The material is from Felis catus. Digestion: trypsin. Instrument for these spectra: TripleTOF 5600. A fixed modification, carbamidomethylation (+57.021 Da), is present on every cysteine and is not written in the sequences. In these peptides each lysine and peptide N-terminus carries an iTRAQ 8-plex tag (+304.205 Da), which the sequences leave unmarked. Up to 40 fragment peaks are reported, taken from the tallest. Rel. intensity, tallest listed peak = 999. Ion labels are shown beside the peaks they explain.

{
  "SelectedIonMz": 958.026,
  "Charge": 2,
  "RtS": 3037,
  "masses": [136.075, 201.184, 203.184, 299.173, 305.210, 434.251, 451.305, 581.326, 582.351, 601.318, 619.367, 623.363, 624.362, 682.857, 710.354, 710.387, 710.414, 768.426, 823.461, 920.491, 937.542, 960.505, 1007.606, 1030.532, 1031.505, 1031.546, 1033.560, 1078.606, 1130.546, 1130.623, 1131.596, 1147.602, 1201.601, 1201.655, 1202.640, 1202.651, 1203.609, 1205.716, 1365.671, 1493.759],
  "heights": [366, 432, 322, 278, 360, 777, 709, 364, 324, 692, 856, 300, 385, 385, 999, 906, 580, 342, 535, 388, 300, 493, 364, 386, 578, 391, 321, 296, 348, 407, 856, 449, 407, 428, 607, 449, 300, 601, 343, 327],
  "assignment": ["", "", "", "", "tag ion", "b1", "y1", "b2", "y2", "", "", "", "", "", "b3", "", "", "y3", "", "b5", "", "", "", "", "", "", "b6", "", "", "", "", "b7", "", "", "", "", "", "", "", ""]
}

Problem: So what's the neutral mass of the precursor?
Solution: (m/z − 1.00728) × 2 = 1914.037 Da.

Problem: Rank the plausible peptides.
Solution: {"EFEPLLNWMK": "99%"}

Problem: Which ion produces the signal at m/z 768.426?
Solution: Identity of m/z 768.426: y3 - the last 3 residues (WMK), charge 1+.